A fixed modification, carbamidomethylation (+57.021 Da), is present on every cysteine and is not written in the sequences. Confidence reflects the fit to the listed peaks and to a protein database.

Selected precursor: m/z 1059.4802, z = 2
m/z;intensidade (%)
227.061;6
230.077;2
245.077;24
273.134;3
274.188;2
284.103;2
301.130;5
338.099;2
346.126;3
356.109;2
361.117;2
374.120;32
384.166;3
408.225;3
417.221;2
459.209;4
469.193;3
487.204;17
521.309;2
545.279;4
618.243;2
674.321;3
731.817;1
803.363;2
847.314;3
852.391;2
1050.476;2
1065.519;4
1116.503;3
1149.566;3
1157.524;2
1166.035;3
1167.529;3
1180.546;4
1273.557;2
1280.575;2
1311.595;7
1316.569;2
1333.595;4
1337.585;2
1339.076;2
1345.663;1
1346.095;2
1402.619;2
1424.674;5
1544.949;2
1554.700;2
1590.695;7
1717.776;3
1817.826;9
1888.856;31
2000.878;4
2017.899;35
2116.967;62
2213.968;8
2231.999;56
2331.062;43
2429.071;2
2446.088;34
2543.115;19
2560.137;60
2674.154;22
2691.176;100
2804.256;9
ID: NWTYEIMDANETELGGFK
Est. probability: 0.90
Formula: C94H136N22O32S | Calculated monoisotopic mass: 2116.9412 Da | Precursor error: +2.2 ppm | Intensity explained: 7% | Bonds covered: 7 of 17
Identified fragments: y16 (1817.83); y12 (1311.60); b2 (301.13); y13 (1424.67); y11 (1180.55); y10 (1065.52); y4 (408.23); b3-H2O (384.17); a2 (273.13); precursor-H2O^2+ (1050.48); y5 (521.31); b2-NH3 (284.10)

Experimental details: Digestion was done with trypsin. Instrument of acquisition: Q Exactive.